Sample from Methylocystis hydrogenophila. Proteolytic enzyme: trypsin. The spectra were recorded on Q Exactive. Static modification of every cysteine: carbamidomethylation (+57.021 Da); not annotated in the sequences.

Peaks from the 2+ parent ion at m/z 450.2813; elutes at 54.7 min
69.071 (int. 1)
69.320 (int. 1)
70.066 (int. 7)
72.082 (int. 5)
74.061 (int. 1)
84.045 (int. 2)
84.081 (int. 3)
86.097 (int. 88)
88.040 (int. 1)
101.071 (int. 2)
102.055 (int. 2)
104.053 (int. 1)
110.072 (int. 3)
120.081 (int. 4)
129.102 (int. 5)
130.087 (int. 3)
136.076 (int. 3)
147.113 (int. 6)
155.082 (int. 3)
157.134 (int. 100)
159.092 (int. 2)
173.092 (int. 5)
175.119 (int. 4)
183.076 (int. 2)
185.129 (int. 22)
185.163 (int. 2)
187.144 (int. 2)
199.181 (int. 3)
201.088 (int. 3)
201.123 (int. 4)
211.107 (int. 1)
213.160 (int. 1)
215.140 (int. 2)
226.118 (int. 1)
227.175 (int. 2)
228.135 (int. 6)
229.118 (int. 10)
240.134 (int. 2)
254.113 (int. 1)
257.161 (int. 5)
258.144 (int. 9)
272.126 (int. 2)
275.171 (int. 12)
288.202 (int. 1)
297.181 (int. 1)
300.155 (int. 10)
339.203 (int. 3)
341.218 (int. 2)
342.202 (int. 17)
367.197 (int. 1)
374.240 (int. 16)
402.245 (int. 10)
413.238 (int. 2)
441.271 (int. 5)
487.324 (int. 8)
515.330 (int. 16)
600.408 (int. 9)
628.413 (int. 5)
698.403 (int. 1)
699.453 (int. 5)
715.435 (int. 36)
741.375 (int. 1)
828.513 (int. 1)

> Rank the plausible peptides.
AIDLIVQK
Probability: 0.99
Alternative assignments: none close

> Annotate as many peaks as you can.
157.13 [a2], 86.10 [imm. L/I], 715.44 [y6], 185.13 [b2], 342.20 [internal IDL], 374.24 [y3], 275.17 [y2], 229.12 [internal ID], 300.16 [b3], 600.41 [y5], 258.14 [y2-17], 487.32 [y4], 147.11 [y1], 228.14 [internal VQ], 257.16 [y2-18], 72.08 [imm. V], 129.10 [y1-18], 441.27 [internal DLIV], 201.12 [internal ID-28], 84.08 [imm. K-17], 130.09 [y1-17], 199.18 [internal LI-28], 84.05 [imm. Q-17], 227.18 [internal LI], 341.22 [internal IVQ], 413.24 [b4], 101.07 [imm. Q], 185.16 [internal IV-28], 698.40 [y6-17], 213.16 [internal IV], 828.51 [y7], 88.04 [imm. D]

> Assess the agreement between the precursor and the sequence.
The theoretical value, m/z 450.2817, yields a relative error of -0.8 ppm.

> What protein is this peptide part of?
DNA topoisomerase 1 (topA, A0A9W6LSQ6, Methylocystis echinoides), residues 761 to 768 (shared; other genes: 1).